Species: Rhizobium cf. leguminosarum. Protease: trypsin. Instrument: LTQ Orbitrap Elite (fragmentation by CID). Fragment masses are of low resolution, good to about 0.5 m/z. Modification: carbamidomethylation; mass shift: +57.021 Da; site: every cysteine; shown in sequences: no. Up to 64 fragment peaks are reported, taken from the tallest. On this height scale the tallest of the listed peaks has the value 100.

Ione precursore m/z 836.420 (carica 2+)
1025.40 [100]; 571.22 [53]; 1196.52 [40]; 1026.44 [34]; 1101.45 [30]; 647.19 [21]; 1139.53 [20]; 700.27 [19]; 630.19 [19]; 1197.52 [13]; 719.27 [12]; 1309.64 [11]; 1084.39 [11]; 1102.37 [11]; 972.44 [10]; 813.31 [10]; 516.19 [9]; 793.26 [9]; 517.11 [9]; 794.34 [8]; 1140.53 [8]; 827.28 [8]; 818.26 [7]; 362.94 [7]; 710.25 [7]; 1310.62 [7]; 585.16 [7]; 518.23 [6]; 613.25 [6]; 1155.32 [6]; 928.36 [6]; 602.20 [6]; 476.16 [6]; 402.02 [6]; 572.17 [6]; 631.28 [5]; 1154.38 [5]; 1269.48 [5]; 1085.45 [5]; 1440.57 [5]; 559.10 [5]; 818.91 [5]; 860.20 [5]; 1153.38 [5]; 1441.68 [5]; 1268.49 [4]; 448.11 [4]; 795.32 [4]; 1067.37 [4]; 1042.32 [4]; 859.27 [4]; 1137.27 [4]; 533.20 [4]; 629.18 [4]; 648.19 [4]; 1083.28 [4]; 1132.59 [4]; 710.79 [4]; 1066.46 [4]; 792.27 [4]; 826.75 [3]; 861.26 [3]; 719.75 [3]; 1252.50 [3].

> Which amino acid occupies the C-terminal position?
Arginine (R)

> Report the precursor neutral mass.
That works out to 1670.825 Da: (m/z − 1.00728) × 2.

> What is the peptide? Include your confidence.
YAQLGNPDLEPEIGR (confidence 99%)

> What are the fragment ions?
y(9) at 1025.40; y(5) at 571.22; y(11) at 1196.52; y(9) iso1 at 1026.44; b(10) at 1101.45; b(6) at 647.19; y(10) at 1139.53; y(6) at 700.27; b(6)-NH3 at 630.19; y(11) iso1 at 1197.52; y(13)++ at 719.27; y(12) at 1309.64; b(10)-NH3 at 1084.39; b(10) iso1 at 1102.37; b(9) at 972.44; y(7) at 813.31; b(5)-NH3 at 516.19; y(10) iso1 at 1140.53; p-H2O++ at 827.28; b(3) at 362.94; y(8) at 928.36; b(4) at 476.16; y(5) iso1 at 572.17; b(6)-NH3 iso1 at 631.28; b(10)-NH3 iso1 at 1085.45; b(13) at 1440.57; b(13) iso1 at 1441.68; a(4) at 448.11; b(8) at 859.27; b(5) at 533.20; b(6)-H2O at 629.18; b(6) iso1 at 648.19

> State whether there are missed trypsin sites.
Missed sites: 0.

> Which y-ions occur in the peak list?
y5, y6, y7, y8, y9, y10, y11, y12 and y13.

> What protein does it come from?
Cation transporter (A4A59_30895, A0A154ICD3, Rhizobium leguminosarum), residues 529 to 543; it is shared, with other genes numbering 19.

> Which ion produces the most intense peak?
m/z 1025.40: y(9), the last 9 residues (PDLEPEIGR), charge 1+.